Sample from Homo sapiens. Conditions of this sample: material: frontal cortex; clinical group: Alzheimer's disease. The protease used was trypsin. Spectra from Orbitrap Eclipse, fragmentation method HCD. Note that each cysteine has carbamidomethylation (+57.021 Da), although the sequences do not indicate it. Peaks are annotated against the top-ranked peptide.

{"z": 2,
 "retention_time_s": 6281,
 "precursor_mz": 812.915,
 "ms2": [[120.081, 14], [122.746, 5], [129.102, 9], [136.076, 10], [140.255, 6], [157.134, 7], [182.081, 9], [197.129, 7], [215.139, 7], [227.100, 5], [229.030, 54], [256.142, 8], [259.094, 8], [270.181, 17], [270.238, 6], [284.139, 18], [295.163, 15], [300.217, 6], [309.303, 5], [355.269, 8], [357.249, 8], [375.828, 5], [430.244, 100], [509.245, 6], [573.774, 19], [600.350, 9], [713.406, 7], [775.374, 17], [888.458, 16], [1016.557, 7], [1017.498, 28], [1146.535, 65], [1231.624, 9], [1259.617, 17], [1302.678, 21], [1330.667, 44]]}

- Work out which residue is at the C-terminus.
  Y (tyrosine).

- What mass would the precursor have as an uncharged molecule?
  1623.815 Da, found by subtracting 1.00728 from the m/z and multiplying the difference by 2.

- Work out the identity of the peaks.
  182.081 → y1
295.163 → y2
775.374 → b6
888.458 → b7
1017.498 → b8
509.245 → b8++
1146.535 → b9
573.774 → b9++
1259.617 → b10
1330.667 → b11
1231.624 → a10
259.094 → int(EE)
120.081 → imm(F)
136.076 → imm(Y)

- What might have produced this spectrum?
  FRLENDLEELALY
P(correct): 99%

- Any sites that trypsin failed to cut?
  Missed after R2; count 1.